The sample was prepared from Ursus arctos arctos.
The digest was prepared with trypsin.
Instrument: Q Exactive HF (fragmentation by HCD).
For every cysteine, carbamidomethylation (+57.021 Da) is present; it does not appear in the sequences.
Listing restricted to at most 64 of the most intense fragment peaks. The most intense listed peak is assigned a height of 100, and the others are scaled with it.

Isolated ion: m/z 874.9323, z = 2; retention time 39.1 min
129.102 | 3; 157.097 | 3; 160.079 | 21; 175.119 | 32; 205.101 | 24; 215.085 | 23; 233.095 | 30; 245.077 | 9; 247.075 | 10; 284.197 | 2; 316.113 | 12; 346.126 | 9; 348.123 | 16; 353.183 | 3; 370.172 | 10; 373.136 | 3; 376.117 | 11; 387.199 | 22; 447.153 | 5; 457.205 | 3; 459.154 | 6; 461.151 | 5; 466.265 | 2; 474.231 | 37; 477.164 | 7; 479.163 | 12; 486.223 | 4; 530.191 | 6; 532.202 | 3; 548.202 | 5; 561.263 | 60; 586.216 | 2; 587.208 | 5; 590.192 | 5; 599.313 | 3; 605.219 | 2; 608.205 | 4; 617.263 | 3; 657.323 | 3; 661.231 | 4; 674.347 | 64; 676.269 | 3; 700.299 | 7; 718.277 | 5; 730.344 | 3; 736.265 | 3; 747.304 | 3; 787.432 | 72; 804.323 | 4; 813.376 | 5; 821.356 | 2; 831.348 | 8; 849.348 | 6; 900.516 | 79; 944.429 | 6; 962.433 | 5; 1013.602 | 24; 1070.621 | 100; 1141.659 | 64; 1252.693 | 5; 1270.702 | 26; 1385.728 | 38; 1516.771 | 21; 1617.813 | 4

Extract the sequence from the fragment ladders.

A precursor at m/z 874.9323 with charge 2+ means a neutral mass of 1747.850 Da.

y series, reading in from the C-terminus, initial value water plus a proton (19.018):
y1 175.119: +156.101 = R
y3 387.199: +212.080 = tentatively D + P, order unknown
y4 474.231: +87.032 = S
y5 561.263: +87.032 = S
y6 674.347: +113.084 = L/I
y7 787.432: +113.085 = L/I
y8 900.516: +113.084 = L/I
y9 1013.602: +113.086 = L/I
y10 1070.621: +57.019 = G
y11 1141.659: +71.038 = A
y12 1270.702: +129.043 = E
y13 1385.728: +115.026 = D
y14 1516.771: +131.043 = M
y15 1617.813: +101.042 = T
MH+ - last y ion: 131.04 = M

b series, N-terminal end first, starting from the mass of a proton (1.007):
b2 233.095: +232.088 = tentatively M + T, order unknown
b4 479.163: +246.068 = tentatively D + M, order unknown
b5 608.205: +129.042 = E
b? 736.265: +128.060 = tentatively Q, or A + G, order unknown
b? 849.348: +113.083 = L/I
b? 962.433: +113.085 = L/I

Putting the steps together: MTMDEAGLLLLSS<212.080>R. This is not a full sequence. I and L are not distinguished.

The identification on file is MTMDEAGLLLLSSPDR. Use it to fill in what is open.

212.080: PD, 212.080 by calculation
Peptide mass: 1747.848 Da (calculated).

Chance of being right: 0.99
Ions assigned: 175.12 is y1, 205.10 is a2, 215.09 is b2-H2O, 233.10 is b2, 245.08 is int. DE, 247.08 is int. MD, 284.20 is int. GLL, 316.11 is int. DEA, 346.13 is b3-H2O, 348.12 is int. TMD, 370.17 is y3-NH3, 373.14 is int. DEAG, 376.12 is int. MDE, 387.20 is y3, 447.15 is int. MDEA, 457.21 is y4-NH3, 461.15 is b4-H2O, 474.23 is y4, 477.16 is int. TMDE, 479.16 is b4, 561.26 is y5, 590.19 is b5-H2O, 608.21 is b5, 657.32 is y6-NH3, 661.23 is b6-H2O, 674.35 is y6, 736.27 is b7, 787.43 is y7, 821.36 is a8, 849.35 is b8, 900.52 is y8, 944.43 is b9-H2O, 962.43 is b9, 1013.60 is y9, 1070.62 is y10, 1141.66 is y11, 1252.69 is y12-H2O, 1270.70 is y12, 1385.73 is y13, 1516.77 is y14, 1617.81 is y15